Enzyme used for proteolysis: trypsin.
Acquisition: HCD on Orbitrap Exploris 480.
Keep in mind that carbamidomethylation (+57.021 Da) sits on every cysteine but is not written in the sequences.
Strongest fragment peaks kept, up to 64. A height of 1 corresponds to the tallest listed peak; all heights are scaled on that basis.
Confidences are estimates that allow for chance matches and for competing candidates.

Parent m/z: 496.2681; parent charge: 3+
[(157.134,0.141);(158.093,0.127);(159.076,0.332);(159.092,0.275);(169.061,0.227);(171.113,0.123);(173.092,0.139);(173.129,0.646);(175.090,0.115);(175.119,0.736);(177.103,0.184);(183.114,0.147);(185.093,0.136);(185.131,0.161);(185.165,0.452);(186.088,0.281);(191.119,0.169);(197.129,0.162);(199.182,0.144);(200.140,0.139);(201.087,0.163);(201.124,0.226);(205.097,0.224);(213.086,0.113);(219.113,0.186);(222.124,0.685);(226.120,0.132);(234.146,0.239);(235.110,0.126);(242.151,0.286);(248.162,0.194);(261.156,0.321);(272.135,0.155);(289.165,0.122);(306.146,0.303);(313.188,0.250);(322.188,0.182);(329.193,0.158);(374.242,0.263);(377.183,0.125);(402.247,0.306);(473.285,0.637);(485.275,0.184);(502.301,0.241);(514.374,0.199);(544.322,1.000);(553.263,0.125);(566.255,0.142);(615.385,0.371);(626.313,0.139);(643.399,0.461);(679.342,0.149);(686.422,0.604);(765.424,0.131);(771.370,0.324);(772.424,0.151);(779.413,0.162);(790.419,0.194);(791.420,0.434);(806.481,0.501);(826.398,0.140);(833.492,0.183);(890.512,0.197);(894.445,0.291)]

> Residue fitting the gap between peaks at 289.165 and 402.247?
A difference of 113.082 is observed; it matches leucine or isoleucine (L/I), residue mass 113.084.

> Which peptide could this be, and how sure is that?
QLTATEAEVAALNR (confidence 0.99)

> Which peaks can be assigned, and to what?
| m/z | ion |
|---|---|
| 158.093 | y1-NH3 |
| 175.119 | y1 |
| 242.151 | b2 |
| 272.135 | y2-NH3 |
| 289.165 | y2 |
| 402.247 | y3 |
| 473.285 | y4 |
| 544.322 | y5 |
| 626.313 | b6-H2O |
| 826.398 | b8-H2O |

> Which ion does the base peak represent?
For m/z 544.322, the assignment is y5: the last 5 residues (AALNR), charge 1+.